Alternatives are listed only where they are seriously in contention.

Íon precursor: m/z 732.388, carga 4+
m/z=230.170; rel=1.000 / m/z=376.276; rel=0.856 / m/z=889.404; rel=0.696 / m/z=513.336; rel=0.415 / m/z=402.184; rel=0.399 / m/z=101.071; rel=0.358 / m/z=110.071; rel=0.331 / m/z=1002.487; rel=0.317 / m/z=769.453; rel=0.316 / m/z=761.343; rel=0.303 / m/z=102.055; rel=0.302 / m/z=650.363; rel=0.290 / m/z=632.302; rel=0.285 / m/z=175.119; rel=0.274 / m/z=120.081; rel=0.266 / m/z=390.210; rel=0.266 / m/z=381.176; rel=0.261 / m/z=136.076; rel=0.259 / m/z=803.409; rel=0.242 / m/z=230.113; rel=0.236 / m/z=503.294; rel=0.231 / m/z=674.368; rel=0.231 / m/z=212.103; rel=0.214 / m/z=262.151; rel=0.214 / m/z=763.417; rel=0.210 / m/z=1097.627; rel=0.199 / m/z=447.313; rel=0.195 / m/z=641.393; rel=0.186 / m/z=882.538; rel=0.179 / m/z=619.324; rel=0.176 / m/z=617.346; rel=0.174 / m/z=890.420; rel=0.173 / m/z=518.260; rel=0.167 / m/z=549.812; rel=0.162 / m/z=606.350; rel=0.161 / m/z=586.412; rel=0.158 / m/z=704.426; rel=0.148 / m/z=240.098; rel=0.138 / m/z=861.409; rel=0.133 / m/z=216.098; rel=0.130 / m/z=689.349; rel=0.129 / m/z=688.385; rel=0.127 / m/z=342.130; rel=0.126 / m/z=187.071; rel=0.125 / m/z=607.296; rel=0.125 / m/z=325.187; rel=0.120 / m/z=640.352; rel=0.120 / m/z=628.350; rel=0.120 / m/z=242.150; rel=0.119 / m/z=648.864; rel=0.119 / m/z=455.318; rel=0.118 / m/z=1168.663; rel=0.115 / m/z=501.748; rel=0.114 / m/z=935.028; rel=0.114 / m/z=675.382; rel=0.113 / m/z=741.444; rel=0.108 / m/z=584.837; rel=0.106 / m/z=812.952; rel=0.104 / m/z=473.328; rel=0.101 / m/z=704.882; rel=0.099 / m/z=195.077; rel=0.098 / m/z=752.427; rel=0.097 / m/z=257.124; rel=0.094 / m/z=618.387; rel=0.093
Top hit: [TMT6plex]-C[Carbamidomethyl]QNEQLQTAVTQQASQIQQHK[TMT6plex] [99%]
Mods: a TMT 6/10/11-plex tag on the N-terminus, carbamidomethylation on C1 and a TMT 6/10/11-plex tag on K21
Elemental formula: C116[13C]8H206N36[15N]2O41S
Bonds covered: 15 of 20
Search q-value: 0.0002
Protein match: General vesicular transport factor p115 (Uso1, P41542)
Protein's organism: Rattus norvegicus
Residues the ladder does not order: C1-Q2, Q7-A9, T11-Q12, S15-Q16
Peak annotations:
m/z 230.170: whole tag
m/z 376.276: y1
m/z 889.404: b5
m/z 513.336: y2
m/z 101.071: imm Q
m/z 110.071: imm H
m/z 1002.487: b6
m/z 769.453: y4
m/z 761.343: b4
m/z 102.055: imm E
m/z 632.302: b3
m/z 763.417: y11++
m/z 1097.627: y7
m/z 641.393: y3
m/z 882.538: y5
m/z 518.260: b2
m/z 861.409: a5
m/z 640.352: y9-NH3++
m/z 648.864: y9++
m/z 1168.663: y8
m/z 584.837: y8++
m/z 812.952: y12++
m/z 752.427: y4-NH3

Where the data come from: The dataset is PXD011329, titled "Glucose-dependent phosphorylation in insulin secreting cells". Source species: Rattus norvegicus. Sample details: strain: INS-1E; material: cell lysate; medium: Krebs-Ringer bicarbonate HEPES buffer; extract: TiO2 phosphopeptide-enriched; multiplexed conditions: high glucose 16.7 mM and low glucose 2.5 mM at 5, 30 and 60 min. The digesting enzyme was trypsin. Note that the instrument was LTQ Orbitrap Elite.